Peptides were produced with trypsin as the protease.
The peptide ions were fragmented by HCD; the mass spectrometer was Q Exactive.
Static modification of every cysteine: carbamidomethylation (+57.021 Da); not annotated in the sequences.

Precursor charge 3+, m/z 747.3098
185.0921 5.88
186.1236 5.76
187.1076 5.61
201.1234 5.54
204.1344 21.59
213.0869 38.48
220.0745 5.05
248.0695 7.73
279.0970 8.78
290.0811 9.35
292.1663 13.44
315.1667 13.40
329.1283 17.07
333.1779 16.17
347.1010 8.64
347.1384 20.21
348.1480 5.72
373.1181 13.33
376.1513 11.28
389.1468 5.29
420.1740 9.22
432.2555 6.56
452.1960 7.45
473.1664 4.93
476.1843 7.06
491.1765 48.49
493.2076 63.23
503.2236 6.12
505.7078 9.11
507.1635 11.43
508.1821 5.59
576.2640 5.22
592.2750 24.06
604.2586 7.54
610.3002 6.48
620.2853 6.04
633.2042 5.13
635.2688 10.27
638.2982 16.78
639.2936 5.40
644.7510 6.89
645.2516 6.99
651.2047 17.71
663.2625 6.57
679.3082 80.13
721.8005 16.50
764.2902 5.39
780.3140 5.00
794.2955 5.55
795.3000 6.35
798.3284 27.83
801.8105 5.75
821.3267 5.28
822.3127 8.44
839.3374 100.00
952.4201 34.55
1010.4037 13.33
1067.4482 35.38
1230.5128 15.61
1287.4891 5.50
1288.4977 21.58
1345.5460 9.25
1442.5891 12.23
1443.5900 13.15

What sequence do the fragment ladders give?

The neutral mass is 2238.908 Da for the 3+ precursor at m/z 747.3098.

Starting from water plus a proton (19.018), the y series reads from the C-terminus:
y2 204.1344: +185.1166 = a gap (could be G + K, in either order)
y3 333.1779: +129.0435 = E
y4 493.2076: +160.0297 = C(+57.02)
y5 592.2750: +99.0674 = V
y6 679.3082: +87.0332 = S
y7 839.3374: +160.0292 = C(+57.02)
y8 952.4201: +113.0827 = L/I
y9 1067.4482: +115.0281 = D
y10 1230.5128: +163.0646 = Y
y11 1345.5460: +115.0332 = D
y12 1442.5891: +97.0431 = P
Mass difference, last y ion to MH+: 797.33 = a stretch of undetermined residues

b ions read from the N-terminal end; the starting point is a proton (1.007):
b2 292.1663: +291.1590 = a gap (could be K + Y, in either order)
b3 452.1960: +160.0297 = C(+57.02)
b5 638.2982: +186.1022 = a gap (could be S + V, in either order)
b6 798.3284: +160.0302 = C(+57.02)
b8 1010.4037: +212.0753 = a gap (could be D + P, in either order)
b10 1288.4977: +278.0940 = a gap (could be D + Y, or F + M, or M + M(+15.99), in either order)

From these steps alone: (291.1590 Da)C(186.1022 Da)CPDYDLCSVCE(185.1166 Da). I and L are not distinguished.

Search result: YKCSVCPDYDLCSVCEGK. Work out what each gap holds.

291.1590: YK, 291.158 by calculation
186.1022: SV, 186.100 by calculation
185.1166: GK, 185.116 by calculation
Its calculated mass is 2238.905 Da, and the precursor gives 2238.908.

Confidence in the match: 99%
Fragment assignments:
- 185.0921: internal-PD-CO
- 186.1236: y2-H2O
- 187.1076: y2-NH3
- 204.1344: y2
- 213.0869: internal-PD
- 220.0745: internal-CS-CO
- 248.0695: internal-CS
- 279.0970: internal-DY
- 290.0811: internal-CE
- 292.1663: b2
- 315.1667: y3-H2O
- 329.1283: internal-CSV-H2O
- 333.1779: y3
- 347.1010: internal-CEG
- 347.1384: internal-CSV
- 373.1181: internal-CPD
- 376.1513: internal-PDY
- 389.1468: internal-DLC
- 420.1740: y7++
- 452.1960: b3
- 476.1843: y4-NH3
- 491.1765: internal-PDYD
- 493.2076: y4
- 505.7078: b8++
- 592.2750: y5
- 604.2586: internal-PDYDL
- 610.3002: a5
- 620.2853: b5-H2O
- 638.2982: b5
- 644.7510: b10++
- 645.2516: b10++ iso1
- 679.3082: y6
- 721.8005: y12++
- 764.2902: internal-PDYDLC
- 780.3140: b6-H2O
- 798.3284: b6
- 801.8105: y13++
- 821.3267: y7-H2O
- 822.3127: y7-NH3
- 839.3374: y7
- 952.4201: y8
- 1010.4037: b8
- 1067.4482: y9
- 1230.5128: y10
- 1288.4977: b10
- 1345.5460: y11
- 1442.5891: y12
- 1443.5900: y12 iso1